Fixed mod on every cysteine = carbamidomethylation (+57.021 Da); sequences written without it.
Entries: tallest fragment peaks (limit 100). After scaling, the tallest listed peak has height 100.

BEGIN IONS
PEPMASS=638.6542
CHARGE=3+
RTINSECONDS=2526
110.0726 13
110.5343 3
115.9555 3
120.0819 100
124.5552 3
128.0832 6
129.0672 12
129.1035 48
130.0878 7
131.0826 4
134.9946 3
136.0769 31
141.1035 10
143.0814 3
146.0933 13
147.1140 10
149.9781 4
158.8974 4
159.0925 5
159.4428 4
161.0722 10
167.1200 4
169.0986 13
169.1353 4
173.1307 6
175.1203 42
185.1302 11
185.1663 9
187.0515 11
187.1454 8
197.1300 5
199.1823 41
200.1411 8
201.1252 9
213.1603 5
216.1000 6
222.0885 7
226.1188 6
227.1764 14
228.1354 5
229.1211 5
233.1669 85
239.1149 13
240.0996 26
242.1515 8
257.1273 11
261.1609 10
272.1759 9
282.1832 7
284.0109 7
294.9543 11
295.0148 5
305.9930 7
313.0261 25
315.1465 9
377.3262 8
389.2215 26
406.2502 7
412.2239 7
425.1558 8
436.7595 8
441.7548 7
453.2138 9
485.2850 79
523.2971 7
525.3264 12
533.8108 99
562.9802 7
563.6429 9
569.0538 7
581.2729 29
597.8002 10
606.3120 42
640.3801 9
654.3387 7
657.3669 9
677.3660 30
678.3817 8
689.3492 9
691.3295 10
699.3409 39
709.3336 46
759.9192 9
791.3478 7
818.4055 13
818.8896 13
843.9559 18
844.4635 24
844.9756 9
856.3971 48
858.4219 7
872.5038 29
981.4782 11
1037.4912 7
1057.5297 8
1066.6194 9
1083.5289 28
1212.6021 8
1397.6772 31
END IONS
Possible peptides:
#1 FIQQWKNLFQQYDR (confidence 0.90)
PTMs: none | Calculated monoisotopic mass: 1912.9584 Da | Error: -9.2 ppm | Intensity explained: 39% | Organism: Homo sapiens
Annotation: 120.0819 (immonium F), 136.0769 (immonium Y), 159.0925 (immonium W), 175.1203 (y1), 233.1669 (a2), 261.1609 (b2), 389.2215 (b3), 453.2138 (y3), 581.2729 (y4), 597.8002 (y9-NH3++), 606.3120 (y9++), 691.3295 (y5-H2O), 699.3409 (y10++), 709.3336 (y5), 818.4055 (y12-H2O++), 818.8896 (y12-NH3++), 856.3971 (y6), 1083.5289 (y8), 1397.6772 (y10)

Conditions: The sample comes from Homo sapiens. The protease used was trypsin. MS2 fragmentation method: HCD.